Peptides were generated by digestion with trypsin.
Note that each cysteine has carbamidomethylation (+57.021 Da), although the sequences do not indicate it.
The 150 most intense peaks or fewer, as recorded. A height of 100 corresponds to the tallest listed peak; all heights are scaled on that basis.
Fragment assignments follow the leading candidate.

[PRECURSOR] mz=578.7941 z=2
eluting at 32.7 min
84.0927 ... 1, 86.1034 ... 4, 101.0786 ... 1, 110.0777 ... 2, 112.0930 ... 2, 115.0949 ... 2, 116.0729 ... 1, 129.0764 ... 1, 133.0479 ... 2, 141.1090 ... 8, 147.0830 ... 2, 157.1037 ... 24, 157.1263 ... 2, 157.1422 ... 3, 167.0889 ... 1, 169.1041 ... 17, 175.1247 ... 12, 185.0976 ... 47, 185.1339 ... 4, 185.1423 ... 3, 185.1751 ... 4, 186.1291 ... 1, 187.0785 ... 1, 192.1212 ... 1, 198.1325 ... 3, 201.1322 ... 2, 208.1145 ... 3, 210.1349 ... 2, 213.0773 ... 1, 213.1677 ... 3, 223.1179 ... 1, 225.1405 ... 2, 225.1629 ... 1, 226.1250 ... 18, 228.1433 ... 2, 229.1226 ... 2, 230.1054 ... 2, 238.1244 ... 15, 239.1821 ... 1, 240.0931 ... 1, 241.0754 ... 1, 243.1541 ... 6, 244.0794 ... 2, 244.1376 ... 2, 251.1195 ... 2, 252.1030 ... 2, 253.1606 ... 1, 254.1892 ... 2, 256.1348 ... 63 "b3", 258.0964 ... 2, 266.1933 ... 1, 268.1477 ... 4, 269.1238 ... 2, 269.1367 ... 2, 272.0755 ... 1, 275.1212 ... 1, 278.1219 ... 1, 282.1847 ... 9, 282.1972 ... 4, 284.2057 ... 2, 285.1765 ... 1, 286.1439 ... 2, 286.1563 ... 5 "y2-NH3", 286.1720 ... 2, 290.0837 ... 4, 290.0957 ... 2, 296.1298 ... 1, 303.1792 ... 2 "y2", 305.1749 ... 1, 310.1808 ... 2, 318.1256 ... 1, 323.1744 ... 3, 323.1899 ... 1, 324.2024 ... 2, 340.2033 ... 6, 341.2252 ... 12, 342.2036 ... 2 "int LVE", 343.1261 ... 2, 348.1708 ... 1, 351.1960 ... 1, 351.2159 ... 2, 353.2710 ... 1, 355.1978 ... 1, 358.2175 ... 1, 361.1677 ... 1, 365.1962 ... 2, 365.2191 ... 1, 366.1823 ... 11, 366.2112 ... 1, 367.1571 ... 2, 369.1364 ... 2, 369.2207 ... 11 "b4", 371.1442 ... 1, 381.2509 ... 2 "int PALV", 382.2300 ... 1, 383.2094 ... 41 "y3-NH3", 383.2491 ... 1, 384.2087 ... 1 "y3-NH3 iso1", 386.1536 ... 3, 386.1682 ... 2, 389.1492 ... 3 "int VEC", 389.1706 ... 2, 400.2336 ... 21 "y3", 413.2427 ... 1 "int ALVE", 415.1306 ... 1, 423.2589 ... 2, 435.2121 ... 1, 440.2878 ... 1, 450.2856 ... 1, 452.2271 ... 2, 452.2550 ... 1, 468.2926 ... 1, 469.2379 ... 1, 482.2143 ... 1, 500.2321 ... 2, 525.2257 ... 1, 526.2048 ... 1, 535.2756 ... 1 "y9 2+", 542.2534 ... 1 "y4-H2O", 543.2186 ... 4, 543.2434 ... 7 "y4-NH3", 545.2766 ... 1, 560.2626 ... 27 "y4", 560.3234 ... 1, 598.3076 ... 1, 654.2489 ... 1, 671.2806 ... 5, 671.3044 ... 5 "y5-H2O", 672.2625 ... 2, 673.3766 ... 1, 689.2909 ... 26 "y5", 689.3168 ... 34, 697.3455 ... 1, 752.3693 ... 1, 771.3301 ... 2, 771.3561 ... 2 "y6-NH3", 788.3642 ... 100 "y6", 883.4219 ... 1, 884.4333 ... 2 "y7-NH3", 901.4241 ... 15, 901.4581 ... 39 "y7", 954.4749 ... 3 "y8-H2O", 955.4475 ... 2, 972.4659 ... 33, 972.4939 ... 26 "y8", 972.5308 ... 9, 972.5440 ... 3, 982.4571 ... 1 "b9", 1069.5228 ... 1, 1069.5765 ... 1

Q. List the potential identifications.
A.
  SPALVECPQR | 99%

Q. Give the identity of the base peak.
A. That peak, m/z 788.3642, is y6: the last 6 residues (VECPQR), charge 1+.